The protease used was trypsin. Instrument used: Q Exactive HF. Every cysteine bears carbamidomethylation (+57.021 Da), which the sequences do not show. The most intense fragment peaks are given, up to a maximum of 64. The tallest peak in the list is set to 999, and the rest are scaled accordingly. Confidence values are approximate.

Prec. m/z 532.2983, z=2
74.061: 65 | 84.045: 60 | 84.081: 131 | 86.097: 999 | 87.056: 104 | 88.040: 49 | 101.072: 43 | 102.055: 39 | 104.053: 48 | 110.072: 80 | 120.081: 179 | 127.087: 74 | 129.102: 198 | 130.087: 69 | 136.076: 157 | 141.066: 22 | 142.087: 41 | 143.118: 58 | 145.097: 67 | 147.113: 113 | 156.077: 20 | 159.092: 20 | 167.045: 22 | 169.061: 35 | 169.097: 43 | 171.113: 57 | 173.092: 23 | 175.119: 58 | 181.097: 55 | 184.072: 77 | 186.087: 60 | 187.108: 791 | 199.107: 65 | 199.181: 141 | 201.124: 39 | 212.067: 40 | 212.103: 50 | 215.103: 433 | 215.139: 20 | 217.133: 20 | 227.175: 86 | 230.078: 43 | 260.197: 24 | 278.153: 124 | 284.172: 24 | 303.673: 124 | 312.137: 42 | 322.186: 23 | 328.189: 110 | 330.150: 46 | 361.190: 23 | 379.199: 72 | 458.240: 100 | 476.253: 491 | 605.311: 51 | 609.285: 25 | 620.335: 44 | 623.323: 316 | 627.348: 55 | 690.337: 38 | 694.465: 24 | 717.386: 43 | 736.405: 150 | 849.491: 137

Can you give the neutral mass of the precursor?
The value is 1062.582 Da, the product of (m/z − 1.00728) and 2.

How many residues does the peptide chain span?
Number of residues: 9.

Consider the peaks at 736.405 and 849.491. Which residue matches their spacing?
It works out to 113.086, which fits leucine or isoleucine (L/I) (residue mass 113.084).

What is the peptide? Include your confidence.
DVLLFPTMK
Chance of being right: 99%
Also possible: none close

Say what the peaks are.
imm. T	74.061
imm. K-NH3	84.081
imm. L/I	86.097
a1	88.040
imm. M	104.053
imm. F	120.081
y1-H2O	129.102
y1-NH3	130.087
y1	147.113
internal PT-CO	171.113
internal PT-H2O	181.097
a2	187.108
internal PT	199.107
internal LL-CO	199.181
b2	215.103
internal LL	227.175
y2	278.153
internal PTM-H2O	312.137
b3	328.189
internal PTM	330.150
y3-H2O	361.190
y3	379.199
y4-H2O	458.240
y4	476.253
y5-H2O	605.311
y5	623.323
y6	736.405
y7	849.491

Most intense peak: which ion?
The identity of the m/z 86.097 peak is imm. L/I: the immonium ion of leucine or isoleucine.

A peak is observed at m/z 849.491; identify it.
At m/z 849.491 the ion is y7, which denotes the last 7 residues (LLFPTMK), charge 1+.